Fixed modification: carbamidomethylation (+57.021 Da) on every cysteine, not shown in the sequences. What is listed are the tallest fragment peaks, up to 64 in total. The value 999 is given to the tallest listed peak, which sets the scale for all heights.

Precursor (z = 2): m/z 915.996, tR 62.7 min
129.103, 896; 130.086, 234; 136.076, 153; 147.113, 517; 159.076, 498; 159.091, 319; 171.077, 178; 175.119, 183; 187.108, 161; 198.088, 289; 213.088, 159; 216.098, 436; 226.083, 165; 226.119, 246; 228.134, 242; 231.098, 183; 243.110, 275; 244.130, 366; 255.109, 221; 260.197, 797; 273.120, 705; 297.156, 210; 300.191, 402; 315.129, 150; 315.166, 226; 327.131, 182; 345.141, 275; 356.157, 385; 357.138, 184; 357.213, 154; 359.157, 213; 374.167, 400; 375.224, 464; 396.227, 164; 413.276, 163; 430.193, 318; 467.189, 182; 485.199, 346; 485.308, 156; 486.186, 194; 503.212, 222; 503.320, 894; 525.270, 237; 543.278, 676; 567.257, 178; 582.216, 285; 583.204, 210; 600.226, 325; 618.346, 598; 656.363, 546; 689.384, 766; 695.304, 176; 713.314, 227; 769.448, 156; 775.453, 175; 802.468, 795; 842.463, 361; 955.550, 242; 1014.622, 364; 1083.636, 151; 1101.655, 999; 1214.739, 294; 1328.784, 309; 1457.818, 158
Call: TGNTENLSVILADKDLK
Confidence: confident
Elemental formula: C78H135N21O29; Calculated monoisotopic mass: 1829.9735 Da; Intensity explained: 75%; Bond coverage: 14 of 16; Organism: Treponema denticola; Measured neutral mass: 1829.977 Da; Residues whose order the peaks leave open: T1-G2, V9-I10
Peak identities:
129.103, 896 y1-H2O; 130.086, 234 y1-NH3; 136.076, 153 none; 147.113, 517 y1; 159.076, 498 b2; 159.091, 319 none; 171.077, 178 none; 175.119, 183 none; 187.108, 161 int. SV; 198.088, 289 int. NT-H2O; 213.088, 159 int. TE-H2O; 216.098, 436 int. NT; 226.083, 165 none; 226.119, 246 none; 228.134, 242 int. NL; 231.098, 183 int. TE; 243.110, 275 none; 244.130, 366 int. DK; 255.109, 221 b3-H2O; 260.197, 797 y2; 273.120, 705 b3; 297.156, 210 int. NLS-H2O; 300.191, 402 int. LSV; 315.129, 150 none; 315.166, 226 int. NLS; 327.131, 182 int. NTE-H2O; 345.141, 275 int. NTE; 356.157, 385 b4-H2O; 357.138, 184 b4-NH3; 357.213, 154 y3-H2O; 359.157, 213 int. DKD; 374.167, 400 b4; 375.224, 464 y3; 396.227, 164 none; 413.276, 163 int. LSVI; 430.193, 318 int. ADKD; 467.189, 182 none; 485.199, 346 b5-H2O; 485.308, 156 y4-H2O; 486.186, 194 b5-NH3; 503.212, 222 b5; 503.320, 894 y4; 525.270, 237 none; 543.278, 676 none; 567.257, 178 none; 582.216, 285 none; 583.204, 210 none; 600.226, 325 b6-NH3; 618.346, 598 y5; 656.363, 546 none; 689.384, 766 y6; 695.304, 176 none; 713.314, 227 b7-NH3; 769.448, 156 none; 775.453, 175 none; 802.468, 795 y7; 842.463, 361 none; 955.550, 242 none; 1014.622, 364 y9; 1083.636, 151 y10-H2O; 1101.655, 999 y10; 1214.739, 294 y11; 1328.784, 309 y12; 1457.818, 158 y13

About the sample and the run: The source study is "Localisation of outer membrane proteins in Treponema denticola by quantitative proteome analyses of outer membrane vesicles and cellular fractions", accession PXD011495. Species sampled: Treponema denticola ATCC 35405. Sample conditions: strain: ATCC 35405. The proteins had been digested by trypsin. The spectra come from Q Exactive, and fragmentation was by HCD.